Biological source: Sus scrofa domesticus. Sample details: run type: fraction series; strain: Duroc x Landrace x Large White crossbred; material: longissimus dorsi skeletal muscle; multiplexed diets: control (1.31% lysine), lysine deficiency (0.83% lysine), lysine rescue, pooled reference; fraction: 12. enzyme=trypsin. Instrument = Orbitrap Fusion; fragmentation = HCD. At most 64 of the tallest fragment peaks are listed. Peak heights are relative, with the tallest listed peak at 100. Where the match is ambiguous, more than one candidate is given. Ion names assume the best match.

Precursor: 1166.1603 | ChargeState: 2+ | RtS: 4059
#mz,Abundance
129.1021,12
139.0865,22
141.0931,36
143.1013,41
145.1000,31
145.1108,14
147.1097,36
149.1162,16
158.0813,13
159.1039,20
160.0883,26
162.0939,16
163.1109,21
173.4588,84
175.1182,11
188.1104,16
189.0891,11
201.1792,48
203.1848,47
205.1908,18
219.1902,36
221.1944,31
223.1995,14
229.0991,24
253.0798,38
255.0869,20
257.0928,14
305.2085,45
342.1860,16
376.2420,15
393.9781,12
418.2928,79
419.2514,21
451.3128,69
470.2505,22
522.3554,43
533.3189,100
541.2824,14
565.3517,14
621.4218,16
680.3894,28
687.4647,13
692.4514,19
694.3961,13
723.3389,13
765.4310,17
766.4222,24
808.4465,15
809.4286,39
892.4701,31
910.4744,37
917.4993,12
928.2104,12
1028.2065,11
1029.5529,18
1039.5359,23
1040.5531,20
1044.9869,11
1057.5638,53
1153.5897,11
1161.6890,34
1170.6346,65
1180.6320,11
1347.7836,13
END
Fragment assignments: y1 451.3128 | y2 522.3554 | y3 621.4218 | y4 692.4514 | y8 1161.6890 | b1 418.2928 | b2 533.3189 | b3 680.3894 | b4 809.4286 | b5 910.4744 | b6 1057.5638 | b7 1170.6346 | b5-H2O 892.4701 | b6-H2O 1039.5359 | a6 1029.5529 | whole tag 305.2085
Candidate peptides:
1) (itraq8)-IDFETFLPMLQAVAK(itraq8), 99%
PTMs: an iTRAQ 8-plex tag on the N-terminus and an iTRAQ 8-plex tag on K15; Molecular formula: C95[13C]14H175N23[15N]2O28S; Mass error: -4.7 ppm; Protein: Myosin light chain 6B (MYL6B, A0A8D0SAV9); Residues: 138-152; Species: Sus scrofa; Neutral mass: 2330.306 Da; Residues the ladder does not order: P8-Q11